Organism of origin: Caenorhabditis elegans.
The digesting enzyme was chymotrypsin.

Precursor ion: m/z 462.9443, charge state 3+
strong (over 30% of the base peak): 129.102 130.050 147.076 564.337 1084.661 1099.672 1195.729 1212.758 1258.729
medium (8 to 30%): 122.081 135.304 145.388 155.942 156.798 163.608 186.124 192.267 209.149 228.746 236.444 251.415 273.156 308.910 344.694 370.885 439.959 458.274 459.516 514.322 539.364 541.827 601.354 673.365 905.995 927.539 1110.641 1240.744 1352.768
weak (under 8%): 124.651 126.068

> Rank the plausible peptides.
KGKSGKKARDAIQ (confidence 99%)

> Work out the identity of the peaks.
130.050 y1-NH3+, 147.076 y1+, 186.124 b2+, 273.156 internal GKS, 458.274 b5+, 564.337 b11++, 601.354 y11++, 673.365 y6+, 1110.641 b11-NH3+, 1212.758 a12+, 1240.744 b12+, 1258.729 y12+

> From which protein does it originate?
Probable U2 small nuclear ribonucleoprotein A' (mog-2, Q9BLB6), residues 163 to 175.

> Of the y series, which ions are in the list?
y1, y6, y11 and y12.